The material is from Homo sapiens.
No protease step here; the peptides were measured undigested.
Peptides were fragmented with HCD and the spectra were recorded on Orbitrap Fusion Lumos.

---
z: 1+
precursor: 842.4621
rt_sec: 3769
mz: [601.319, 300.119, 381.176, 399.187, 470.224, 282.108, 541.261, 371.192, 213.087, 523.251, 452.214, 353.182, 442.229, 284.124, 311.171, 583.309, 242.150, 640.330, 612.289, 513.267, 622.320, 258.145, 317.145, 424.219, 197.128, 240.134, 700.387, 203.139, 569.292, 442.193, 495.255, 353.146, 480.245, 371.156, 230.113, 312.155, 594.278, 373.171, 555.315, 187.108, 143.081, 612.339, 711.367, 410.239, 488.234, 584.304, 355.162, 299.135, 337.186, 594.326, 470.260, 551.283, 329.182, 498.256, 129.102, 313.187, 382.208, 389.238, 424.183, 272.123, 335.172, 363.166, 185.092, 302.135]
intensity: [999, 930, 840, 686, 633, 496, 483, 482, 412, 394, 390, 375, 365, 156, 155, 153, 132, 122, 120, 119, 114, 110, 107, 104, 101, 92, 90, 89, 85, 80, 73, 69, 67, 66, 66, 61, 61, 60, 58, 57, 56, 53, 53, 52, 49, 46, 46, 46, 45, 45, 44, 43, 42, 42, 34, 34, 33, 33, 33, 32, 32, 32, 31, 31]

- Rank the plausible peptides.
  AAVPDSVAL
Reliability: 0.99

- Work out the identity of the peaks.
  203.139 y2
389.238 y4
601.319 y6
700.387 y7
143.081 b2
242.150 b3
541.261 b6
640.330 b7
711.367 b8
583.309 y6-H2O
523.251 b6-H2O
622.320 b7-H2O
513.267 a6
612.339 a7
240.134 int(SVA-H2O)
258.145 int(SVA)
282.108 int(PDS-H2O)
284.124 int(DSV-H2O)
300.119 int(PDS)
302.135 int(DSV)
312.155 int(VPD)
373.171 int(DSVA)
399.187 int(VPDS)
470.224 int(PDSVA)

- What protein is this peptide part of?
  Intermembrane lipid transfer protein VPS13D (VPS13D, Q5THJ4), residues 2599 to 2607.

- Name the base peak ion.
  The ion y6 accounts for m/z 601.319: the last 6 residues (PDSVAL), charge 1+.

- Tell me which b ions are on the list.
  b2, b3, b6, b7 and b8.

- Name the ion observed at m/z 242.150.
  m/z 242.150 is b3: the first 3 residues (AAV), charge 1+.